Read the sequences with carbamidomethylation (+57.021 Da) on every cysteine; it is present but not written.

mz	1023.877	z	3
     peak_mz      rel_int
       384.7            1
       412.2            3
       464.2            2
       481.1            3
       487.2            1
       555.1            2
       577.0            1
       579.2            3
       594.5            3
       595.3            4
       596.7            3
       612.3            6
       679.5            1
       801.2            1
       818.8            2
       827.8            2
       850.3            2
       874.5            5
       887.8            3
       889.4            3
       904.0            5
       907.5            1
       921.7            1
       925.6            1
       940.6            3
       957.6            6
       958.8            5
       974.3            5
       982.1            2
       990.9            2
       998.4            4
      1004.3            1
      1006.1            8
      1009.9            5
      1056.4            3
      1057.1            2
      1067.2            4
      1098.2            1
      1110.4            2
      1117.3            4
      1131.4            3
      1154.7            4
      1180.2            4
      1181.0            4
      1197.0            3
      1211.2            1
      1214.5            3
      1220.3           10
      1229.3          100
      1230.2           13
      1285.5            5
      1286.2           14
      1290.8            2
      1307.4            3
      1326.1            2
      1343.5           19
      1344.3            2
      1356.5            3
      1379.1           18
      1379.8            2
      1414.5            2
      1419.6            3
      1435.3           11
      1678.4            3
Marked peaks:
- 1117.3: y20++
- 1229.3: y23++ +PAG
- 1286.2: y24++ +L
- 1343.5: y25++ +D
- 1379.1: y26++ +A
- 1435.3: y27++ +I
- 957.6: y27+++
- 612.3: b6
- 595.3: b6-NH3
- 982.1: b20-H2O++
Match: AQIADLPAGSSGTILVELDEGQKPYLVQ(deam)R
Assignment confidence: 40%
Also possible: AQIADLPAGSSGTILVELDEGQ(deam)KPYLVQR (prob. 25%); AQIADLPAGSSGTILVELDEGQKPYLVQR via the M+1 peak (prob. 15%)

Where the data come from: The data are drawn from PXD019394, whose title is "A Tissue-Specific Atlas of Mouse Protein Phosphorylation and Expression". Derived from Mus musculus. The sample: run type: fraction series; material: testis; extract: phosphopeptides, SCX-IMAC enrichment; fraction: 8. Cleaved with trypsin. Precursors were fragmented using CID; instrument: LTQ Orbitrap. Low-resolution MS/MS; allow 0.5 m/z on fragment masses.